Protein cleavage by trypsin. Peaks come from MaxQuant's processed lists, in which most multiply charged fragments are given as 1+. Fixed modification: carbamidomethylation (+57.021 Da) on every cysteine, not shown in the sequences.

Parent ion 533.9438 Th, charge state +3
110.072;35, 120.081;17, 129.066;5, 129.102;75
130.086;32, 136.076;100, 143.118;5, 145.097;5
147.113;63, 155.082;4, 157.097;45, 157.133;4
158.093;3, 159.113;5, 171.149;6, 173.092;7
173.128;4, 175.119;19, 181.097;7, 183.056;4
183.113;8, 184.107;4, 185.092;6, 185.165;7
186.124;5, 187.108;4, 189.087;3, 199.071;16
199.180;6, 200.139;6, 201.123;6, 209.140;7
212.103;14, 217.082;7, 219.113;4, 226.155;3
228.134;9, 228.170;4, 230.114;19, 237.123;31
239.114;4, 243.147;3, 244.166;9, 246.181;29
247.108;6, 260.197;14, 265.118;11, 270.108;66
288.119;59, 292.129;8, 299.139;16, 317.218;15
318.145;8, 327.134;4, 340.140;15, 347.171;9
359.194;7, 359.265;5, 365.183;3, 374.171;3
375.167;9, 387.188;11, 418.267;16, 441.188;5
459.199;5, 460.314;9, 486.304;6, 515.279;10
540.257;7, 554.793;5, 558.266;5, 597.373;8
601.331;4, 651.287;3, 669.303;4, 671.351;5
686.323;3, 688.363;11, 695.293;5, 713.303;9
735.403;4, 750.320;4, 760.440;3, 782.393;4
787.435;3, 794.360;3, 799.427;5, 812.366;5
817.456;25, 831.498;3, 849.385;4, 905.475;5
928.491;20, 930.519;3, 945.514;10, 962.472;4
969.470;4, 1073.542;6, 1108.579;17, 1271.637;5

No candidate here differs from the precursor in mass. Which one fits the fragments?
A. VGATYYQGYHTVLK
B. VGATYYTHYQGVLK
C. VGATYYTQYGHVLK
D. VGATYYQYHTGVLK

Answer: A

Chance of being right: 0.99
Ion assignments:
110.072: Imm-H
129.066: GA internal
129.102: a2
130.086: y1-NH3
136.076: Imm-Y
145.097: AT-CO internal
147.113: y1
155.082: AT-H2O internal
157.097: b2
173.092: AT internal
173.128: TV-CO internal
183.113: TV-H2O internal
200.139: a3
201.123: TV internal
212.103: GAT-H2O internal
228.134: b3
230.114: GAT internal
237.123: TY-CO internal
239.114: HT internal
247.108: TY-H2O internal
260.197: y2
265.118: TY internal
292.129: YQ internal
299.139: YY-CO internal
327.134: YY internal
359.265: y3
459.199: GYHT internal
460.314: y4
554.793: y9(2+)
597.373: y5
760.440: y6
817.456: y7
928.491: y8-NH3
945.514: y8
1108.579: y9
1271.637: y10